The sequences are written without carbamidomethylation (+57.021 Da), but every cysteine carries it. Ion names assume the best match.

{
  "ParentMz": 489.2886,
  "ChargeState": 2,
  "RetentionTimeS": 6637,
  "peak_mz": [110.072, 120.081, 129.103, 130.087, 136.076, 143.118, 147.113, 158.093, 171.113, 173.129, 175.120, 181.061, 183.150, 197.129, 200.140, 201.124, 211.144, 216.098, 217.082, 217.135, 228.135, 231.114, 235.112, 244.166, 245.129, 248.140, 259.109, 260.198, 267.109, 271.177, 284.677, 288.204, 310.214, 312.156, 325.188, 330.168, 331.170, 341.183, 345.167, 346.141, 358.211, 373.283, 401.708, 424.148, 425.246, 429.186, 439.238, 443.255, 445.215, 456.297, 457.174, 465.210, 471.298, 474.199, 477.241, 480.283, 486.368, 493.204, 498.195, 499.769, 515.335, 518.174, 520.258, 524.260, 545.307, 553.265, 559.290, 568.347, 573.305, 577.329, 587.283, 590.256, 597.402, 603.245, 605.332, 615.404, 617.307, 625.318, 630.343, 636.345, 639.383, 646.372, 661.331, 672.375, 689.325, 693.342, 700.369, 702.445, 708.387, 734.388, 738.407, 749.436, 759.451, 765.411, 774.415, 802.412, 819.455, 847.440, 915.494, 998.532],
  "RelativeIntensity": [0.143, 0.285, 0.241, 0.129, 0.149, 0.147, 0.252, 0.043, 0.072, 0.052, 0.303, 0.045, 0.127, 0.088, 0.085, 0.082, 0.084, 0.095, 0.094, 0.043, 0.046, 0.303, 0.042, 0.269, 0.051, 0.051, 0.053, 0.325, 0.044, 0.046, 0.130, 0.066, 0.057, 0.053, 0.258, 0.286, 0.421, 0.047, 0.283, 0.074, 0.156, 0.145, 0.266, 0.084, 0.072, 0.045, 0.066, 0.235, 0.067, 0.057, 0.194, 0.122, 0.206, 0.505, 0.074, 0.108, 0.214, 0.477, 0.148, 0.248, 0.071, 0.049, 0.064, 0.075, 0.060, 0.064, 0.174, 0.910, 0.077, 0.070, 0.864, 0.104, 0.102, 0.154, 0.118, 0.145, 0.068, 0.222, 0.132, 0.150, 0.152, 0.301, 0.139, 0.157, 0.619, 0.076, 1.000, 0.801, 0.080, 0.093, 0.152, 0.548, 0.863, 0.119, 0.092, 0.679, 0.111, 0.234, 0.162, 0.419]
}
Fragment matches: [(120.081, "imm(F)"), (129.103, "y1-18"), (130.087, "y1-17"), (147.113, "y1"), (248.140, "a2"), (259.109, "b2-17"), (260.198, "y2"), (312.156, "int(SEL-18)"), (330.168, "int(SEL)"), (346.141, "b3-17"), (373.283, "y3"), (443.255, "int(SELL)"), (474.199, "b4-18"), (480.283, "precursor-18^2"), (486.368, "y4"), (587.283, "b5-18"), (597.402, "y5-18"), (615.404, "y5"), (700.369, "b6-18"), (702.445, "y6")]
Sequence: QFSELLIK 0.99
Mods: none
Formula: C46H76N10O13
Calculated mass: 976.5593 Da
Precursor mass error: +3.4 ppm
Explained intensity: 30%
Cleavages seen: 6 of 7
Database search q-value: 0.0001
Neutral mass: 976.563 Da
Residues the ladder does not order: Q1-F2

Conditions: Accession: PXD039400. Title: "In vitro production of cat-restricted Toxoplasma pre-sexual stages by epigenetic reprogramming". The study's record names Homo sapiens and Toxoplasma gondii RH. Infected human fibroblasts were lysed in cell lysis buffer. Proteins were stacked on a NuPAGE gel and digested in-gel with trypsin. NanoLC-MS/MS used a 200 cm µPAC column, a 360-min gradient and a Q Exactive HF. The proteins underwent trypsin digestion. The mass spectrometer was Q Exactive HF.